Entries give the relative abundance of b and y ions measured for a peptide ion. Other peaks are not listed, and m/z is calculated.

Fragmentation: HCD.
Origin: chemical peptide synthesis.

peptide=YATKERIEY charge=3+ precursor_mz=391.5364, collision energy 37
709.352 / 1.00 (y5)
837.446 / 0.56 (y6)
182.081 / 0.44 (y1)
580.309 / 0.24 (y4)
419.227 / 0.12 (y6 2+)
469.751 / 0.10 (y7 2+)
938.494 / 0.10 (y7)
235.108 / 0.09 (b2)
375.201 / 0.08 (b6 2+)
505.269 / 0.03 (y8 2+)
496.264 / 0.02 (b8 2+)
749.394 / 0.02 (b6)
311.124 / 0.01 (y2)

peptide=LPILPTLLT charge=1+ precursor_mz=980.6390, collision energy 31
324.228 / 1.00 (b3)
544.334 / 0.58 (y5)
211.144 / 0.44 (b2)
437.312 / 0.42 (b4)
635.413 / 0.24 (b6)
748.497 / 0.23 (b7)
657.418 / 0.13 (y6)
861.581 / 0.07 (b8)
534.365 / 0.04 (b5)
233.150 / 0.03 (y2)
346.234 / 0.03 (y3)
867.555 / 0.02 (y8)
447.281 / 0.01 (y4)

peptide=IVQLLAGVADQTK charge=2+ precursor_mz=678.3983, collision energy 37
341.218 / 1.00 (b3)
789.410 / 0.58 (y8)
718.373 / 0.54 (y7)
562.283 / 0.39 (y5)
902.494 / 0.33 (y9)
213.160 / 0.31 (b2)
491.246 / 0.26 (y4)
454.302 / 0.20 (b4)
376.219 / 0.17 (y3)
1015.578 / 0.16 (y10)
248.160 / 0.15 (y2)
661.352 / 0.11 (y6)
147.113 / 0.05 (y1)
1143.637 / 0.03 (y11)
567.386 / 0.02 (b5)

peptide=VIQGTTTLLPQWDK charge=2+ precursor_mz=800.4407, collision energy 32
673.330 / 1.00 (y5)
448.219 / 0.20 (y3)
786.414 / 0.18 (y6)
213.160 / 0.14 (b2)
1259.663 / 0.13 (y11)
1101.594 / 0.08 (y9)
341.218 / 0.07 (b3)
899.499 / 0.07 (y7)
1000.546 / 0.07 (y8)
262.140 / 0.06 (y2)
147.113 / 0.04 (y1)
576.278 / 0.04 (y4)
1202.642 / 0.03 (y10)
1387.722 / 0.03 (y12)
398.240 / 0.02 (b4)
499.287 / 0.02 (b5)

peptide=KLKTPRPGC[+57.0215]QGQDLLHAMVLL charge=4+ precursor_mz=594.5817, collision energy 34
634.344 / 1.00 (b17 3+)
132.102 / 0.69 (y1)
610.665 / 0.62 (b16 3+)
678.024 / 0.39 (b18 3+)
846.964 / 0.31 (b15 2+)
245.186 / 0.16 (y2)
711.047 / 0.16 (b19 3+)
790.422 / 0.08 (b14 2+)
669.366 / 0.06 (y12 2+)
712.047 / 0.06 (y19 3+)
242.186 / 0.05 (b2)
733.880 / 0.05 (b13 2+)
370.281 / 0.02 (b3)
489.589 / 0.02 (b13 3+)
527.284 / 0.02 (b14 3+)
676.367 / 0.02 (b12 2+)
826.418 / 0.02 (y15 2+)
915.494 / 0.02 (b16 2+)
951.012 / 0.02 (b17 2+)
952.995 / 0.02 (y17 2+)
612.338 / 0.01 (b11 2+)